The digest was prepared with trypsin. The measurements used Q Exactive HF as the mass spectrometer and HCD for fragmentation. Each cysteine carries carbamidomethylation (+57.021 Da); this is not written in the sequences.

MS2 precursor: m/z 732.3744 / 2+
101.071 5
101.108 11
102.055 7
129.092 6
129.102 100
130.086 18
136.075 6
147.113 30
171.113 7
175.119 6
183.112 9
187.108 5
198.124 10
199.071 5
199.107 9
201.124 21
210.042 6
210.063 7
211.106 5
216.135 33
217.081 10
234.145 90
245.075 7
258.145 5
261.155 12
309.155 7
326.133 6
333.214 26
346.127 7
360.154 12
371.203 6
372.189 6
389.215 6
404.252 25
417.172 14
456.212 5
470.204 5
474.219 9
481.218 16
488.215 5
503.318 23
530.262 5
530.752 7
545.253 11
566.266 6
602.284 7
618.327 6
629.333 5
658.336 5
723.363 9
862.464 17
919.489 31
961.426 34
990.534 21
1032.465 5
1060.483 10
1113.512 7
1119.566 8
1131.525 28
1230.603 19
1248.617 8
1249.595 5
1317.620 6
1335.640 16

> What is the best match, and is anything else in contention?
KSEEAGPFDVAVSK (secure, 99%)

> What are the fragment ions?
mz,ion
101.11,a1
102.06,imm E
129.10,y1-H2O
130.09,y1-NH3
147.11,y1
171.11,internal VA
187.11,internal VS
198.12,b2-H2O
199.07,internal SE-H2O
199.11,b2-NH3
216.14,b2
217.08,internal SE
234.15,y2
258.15,internal AVS
333.21,y3
346.13,internal SEE
360.15,internal PFD
404.25,y4
456.21,b4-H2O
474.22,b4
481.22,b9 2+
503.32,y5
530.26,internal PFDVA
530.75,b10 2+
545.25,b5
566.27,b11 2+
602.28,b6
629.33,internal PFDVAV
723.36,parent-H2O 2+
862.46,y8
919.49,y9
961.43,b9
990.53,y10
1060.48,b10
1113.51,b11-H2O
1119.57,y11
1131.53,b11
1230.60,b12
1248.62,y12
1317.62,b13
1335.64,y13

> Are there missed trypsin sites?
1; cleavage was missed after K1.